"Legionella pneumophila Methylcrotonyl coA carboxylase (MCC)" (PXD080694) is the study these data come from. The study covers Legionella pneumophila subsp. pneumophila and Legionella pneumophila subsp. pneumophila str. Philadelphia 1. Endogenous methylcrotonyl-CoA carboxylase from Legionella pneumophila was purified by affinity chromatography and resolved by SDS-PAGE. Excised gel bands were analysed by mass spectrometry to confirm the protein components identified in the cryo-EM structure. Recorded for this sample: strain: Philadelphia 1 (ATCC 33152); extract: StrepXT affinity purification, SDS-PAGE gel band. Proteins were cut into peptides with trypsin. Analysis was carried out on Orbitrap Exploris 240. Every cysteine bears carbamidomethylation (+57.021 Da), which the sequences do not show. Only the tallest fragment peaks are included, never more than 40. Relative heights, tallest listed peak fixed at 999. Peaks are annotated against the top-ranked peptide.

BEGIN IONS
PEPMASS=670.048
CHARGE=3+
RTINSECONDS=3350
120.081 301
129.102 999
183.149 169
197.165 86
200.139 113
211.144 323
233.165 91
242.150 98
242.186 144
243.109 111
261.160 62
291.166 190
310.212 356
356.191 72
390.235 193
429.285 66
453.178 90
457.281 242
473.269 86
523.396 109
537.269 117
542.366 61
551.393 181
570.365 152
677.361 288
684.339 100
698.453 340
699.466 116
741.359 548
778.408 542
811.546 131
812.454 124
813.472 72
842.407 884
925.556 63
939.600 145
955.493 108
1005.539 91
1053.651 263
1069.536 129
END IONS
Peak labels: 291.17 -> y3, 390.24 -> y4, 537.27 -> y5, 684.34 -> y6, 741.36 -> y7, 842.41 -> y8, 955.49 -> y9, 1069.54 -> y10, 242.19 -> b2, 551.39 -> b5, 698.45 -> b6, 811.55 -> b7, 939.60 -> b8, 1053.65 -> b9, 129.10 -> y1-H2O, 473.27 -> y5-CH4SO, 677.36 -> y7-CH4SO, 778.41 -> y8-CH4SO, 1005.54 -> y10-CH4SO, 523.40 -> a5, 183.15 -> internal IP-CO, 211.14 -> internal IP, 233.17 -> internal FL-CO, 242.15 -> internal LQ, 243.11 -> internal QN, 261.16 -> internal FL, 310.21 -> internal PLV, 356.19 -> internal LQN, 453.18 -> internal TGFM[Oxidation], 457.28 -> internal PLVF, 570.37 -> internal PLVFL, 120.08 -> imm(F)
Call: KIPLVFLQNITGFM[Oxidation]VGSK, probability 99%
Modified residues: oxidation on M14
Matched intensity: 92%
Bond coverage: 12 of 17
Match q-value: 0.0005
From protein: Propionyl CoA carboxylase beta subunit (lpg1827, Q5ZUH1)
Measured neutral mass: 2007.122 Da